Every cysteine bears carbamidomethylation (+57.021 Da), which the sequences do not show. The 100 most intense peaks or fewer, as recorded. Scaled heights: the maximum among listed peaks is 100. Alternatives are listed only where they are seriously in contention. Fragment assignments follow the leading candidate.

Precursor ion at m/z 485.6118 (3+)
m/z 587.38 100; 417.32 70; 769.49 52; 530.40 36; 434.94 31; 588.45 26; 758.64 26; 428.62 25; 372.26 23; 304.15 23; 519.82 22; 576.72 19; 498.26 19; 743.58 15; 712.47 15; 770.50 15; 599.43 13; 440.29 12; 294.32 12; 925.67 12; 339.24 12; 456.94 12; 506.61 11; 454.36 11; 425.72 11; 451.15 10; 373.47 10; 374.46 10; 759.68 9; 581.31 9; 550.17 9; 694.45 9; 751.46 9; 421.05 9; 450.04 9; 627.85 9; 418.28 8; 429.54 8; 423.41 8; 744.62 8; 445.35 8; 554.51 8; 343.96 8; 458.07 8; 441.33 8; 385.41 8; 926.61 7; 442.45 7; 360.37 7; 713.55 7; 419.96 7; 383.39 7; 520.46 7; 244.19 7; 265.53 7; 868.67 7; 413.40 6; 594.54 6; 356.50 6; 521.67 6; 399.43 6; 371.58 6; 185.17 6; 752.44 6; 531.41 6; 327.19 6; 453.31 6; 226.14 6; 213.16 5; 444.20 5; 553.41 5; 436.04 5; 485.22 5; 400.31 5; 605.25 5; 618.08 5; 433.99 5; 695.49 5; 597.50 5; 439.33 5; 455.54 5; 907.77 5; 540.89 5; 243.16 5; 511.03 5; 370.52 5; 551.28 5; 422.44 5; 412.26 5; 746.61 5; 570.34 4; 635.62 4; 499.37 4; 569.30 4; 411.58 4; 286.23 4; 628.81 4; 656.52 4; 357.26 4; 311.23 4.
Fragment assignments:
y2	304.15
y3	417.32
y4	530.40
y5	587.38
y5++	294.32
y6++	343.96
y7	743.58
y7++	372.26
y10++	550.17
b2	244.19
b5	599.43
b6	712.47
b7	769.49
b8++	434.94
b9	925.67
b10++	519.82
b11++	576.72
y2-H2O	286.23
b2-H2O	226.14
b3-H2O	339.24
b6-H2O	694.45
b7-H2O	751.46
b9-H2O++	454.36
y3 isotope	418.28
y4 isotope	531.41
y5 isotope	588.45
b6-H2O isotope	695.49
b6 isotope	713.55
y7 isotope	744.62
b7 isotope	770.50
b9 isotope	926.61
Call: ENLELLGVGLIER
Assignment confidence: 0.99
Modifications: none; Formula: C64H111N17O21; Mass error: -0.3 ppm; Cleavages seen: 9 of 12; From protein: Acetate kinase (ackA, Q600F0); Residues: 23-35; Observed mass: 1453.814 Da; Stretches of unproven order: E1-N2, E4-L5, E12-R13

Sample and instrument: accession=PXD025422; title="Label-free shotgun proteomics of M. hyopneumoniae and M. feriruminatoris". Species in the dataset: Mesomycoplasma hyopneumoniae 232 and Mycoplasma feriruminatoris. Whole-proteome label-free shotgun comparison of a slow-growing mycoplasma (M. hyopneumoniae) and a fast-growing one (M. feriruminatoris) to study proteome features linked to growth rate. Cells of each species were grown in their own medium, lysed with urea or SDS buffer, with two biological replicates per condition and species. The sample: strain: 232; material: cells; medium: Hayflick medium without glucose with 0.5% sodium pyruvate; time: 48 h growth. Digestion was done with trypsin. Precursors were fragmented using CID; instrument: LTQ Orbitrap Velos. Fragment m/z values are accurate only to about 0.5.